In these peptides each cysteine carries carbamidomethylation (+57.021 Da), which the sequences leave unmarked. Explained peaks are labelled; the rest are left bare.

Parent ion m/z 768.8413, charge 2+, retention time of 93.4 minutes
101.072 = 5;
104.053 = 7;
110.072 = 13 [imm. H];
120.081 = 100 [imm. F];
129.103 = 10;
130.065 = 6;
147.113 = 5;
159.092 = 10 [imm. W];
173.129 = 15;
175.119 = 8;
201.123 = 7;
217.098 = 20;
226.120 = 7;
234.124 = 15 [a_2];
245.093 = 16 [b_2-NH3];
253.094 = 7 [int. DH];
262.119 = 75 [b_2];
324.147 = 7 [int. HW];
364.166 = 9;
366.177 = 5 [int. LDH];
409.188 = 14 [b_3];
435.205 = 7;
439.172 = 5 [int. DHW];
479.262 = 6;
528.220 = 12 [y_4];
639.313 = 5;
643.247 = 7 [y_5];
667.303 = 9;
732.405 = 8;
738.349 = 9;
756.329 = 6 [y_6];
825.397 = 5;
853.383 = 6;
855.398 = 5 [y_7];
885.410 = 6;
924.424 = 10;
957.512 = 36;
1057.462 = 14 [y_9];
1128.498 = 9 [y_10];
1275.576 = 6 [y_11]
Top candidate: FNFASDVLDHWAD, probability 0.99
Molecular formula: C71H93N17O22; Bond coverage: 7 of 12

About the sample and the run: In terms of species, the sample is from Homo sapiens. Recorded for this sample: material: liver tissue; method: LC-MS/MS, Q Exactive HF. The technique used to fragment the peptides was HCD.